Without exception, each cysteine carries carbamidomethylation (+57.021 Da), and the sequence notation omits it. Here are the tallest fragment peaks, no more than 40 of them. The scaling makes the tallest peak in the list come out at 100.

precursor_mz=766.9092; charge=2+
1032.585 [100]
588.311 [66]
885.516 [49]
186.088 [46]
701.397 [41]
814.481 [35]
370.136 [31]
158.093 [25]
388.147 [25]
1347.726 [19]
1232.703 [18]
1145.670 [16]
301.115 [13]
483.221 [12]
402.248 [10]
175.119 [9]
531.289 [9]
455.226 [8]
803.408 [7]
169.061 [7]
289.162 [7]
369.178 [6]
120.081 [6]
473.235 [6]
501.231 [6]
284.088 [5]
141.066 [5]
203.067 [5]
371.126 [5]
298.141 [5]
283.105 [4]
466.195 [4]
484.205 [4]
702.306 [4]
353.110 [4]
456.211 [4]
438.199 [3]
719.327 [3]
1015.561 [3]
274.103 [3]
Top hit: NADSIFALLGELNR (99%)
PTMs: none | Precursor error: +2.9 ppm | Matched intensity: 92% | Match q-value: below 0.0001 | Protein match: Lipoprotein-releasing system ATP-binding protein LolD (lolD, Q7N3A6) | Position in protein: 181-194 | Precursor neutral mass: 1531.804 Da | Order not shown by the fragments: N1-A2
Matched peaks:
| m/z | ion |
|---|---|
| 1032.585 | y9+ |
| 588.311 | y5+ |
| 885.516 | y8+ |
| 186.088 | b2+ |
| 701.397 | y6+ |
| 814.481 | y7+ |
| 370.136 | b4-H2O+ |
| 158.093 | a2+ |
| 388.147 | b4+ |
| 1347.726 | y12+ |
| 1232.703 | y11+ |
| 1145.670 | y10+ |
| 301.115 | b3+ |
| 483.221 | b5-H2O+ |
| 402.248 | y3+ |
| 175.119 | y1+ |
| 531.289 | y4+ |
| 169.061 | b2-NH3+ |
| 289.162 | y2+ |
| 120.081 | F immonium |
| 473.235 | a5+ |
| 501.231 | b5+ |
| 284.088 | b3-NH3+ |
| 203.067 | internal DS |
| 283.105 | b3-H2O+ |
| 484.205 | b5-NH3+ |
| 702.306 | b7-NH3+ |
| 1015.561 | y9-NH3+ |
| 274.103 | internal ADS |

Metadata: The sample originates from Photorhabdus laumondii. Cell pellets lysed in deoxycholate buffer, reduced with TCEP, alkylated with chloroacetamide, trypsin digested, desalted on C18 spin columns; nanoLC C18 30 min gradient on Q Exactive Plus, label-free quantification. Digestion was done with trypsin.